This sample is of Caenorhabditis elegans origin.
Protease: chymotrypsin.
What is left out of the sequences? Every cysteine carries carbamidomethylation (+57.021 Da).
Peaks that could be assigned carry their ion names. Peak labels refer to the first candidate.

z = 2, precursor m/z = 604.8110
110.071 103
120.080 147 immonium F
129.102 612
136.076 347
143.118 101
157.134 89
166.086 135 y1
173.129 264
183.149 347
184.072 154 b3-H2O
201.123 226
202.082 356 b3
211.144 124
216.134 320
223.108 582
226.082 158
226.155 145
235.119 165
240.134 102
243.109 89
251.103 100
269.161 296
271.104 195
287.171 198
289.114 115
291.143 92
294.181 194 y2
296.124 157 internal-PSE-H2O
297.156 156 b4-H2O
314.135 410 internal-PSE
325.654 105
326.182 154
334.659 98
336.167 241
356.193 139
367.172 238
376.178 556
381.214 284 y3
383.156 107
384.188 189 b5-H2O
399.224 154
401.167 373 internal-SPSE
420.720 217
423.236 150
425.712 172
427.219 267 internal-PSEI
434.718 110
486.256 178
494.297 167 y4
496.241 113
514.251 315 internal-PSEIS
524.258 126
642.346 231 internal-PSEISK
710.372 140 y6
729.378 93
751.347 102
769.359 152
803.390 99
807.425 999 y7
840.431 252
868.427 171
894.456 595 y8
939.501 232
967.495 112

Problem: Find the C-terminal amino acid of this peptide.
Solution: Residue: phenylalanine (F).

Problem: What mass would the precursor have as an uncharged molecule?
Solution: The neutral mass is 1207.607 Da, from (m/z − 1.00728) × 2.

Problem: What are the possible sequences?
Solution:
#1 GGSLSPSEISKF [99%]

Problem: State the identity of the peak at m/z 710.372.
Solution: m/z 710.372 is y6: the last 6 residues (SEISKF), charge 1+.

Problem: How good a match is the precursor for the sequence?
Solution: The computed m/z is 604.8115; the error is therefore -0.8 ppm.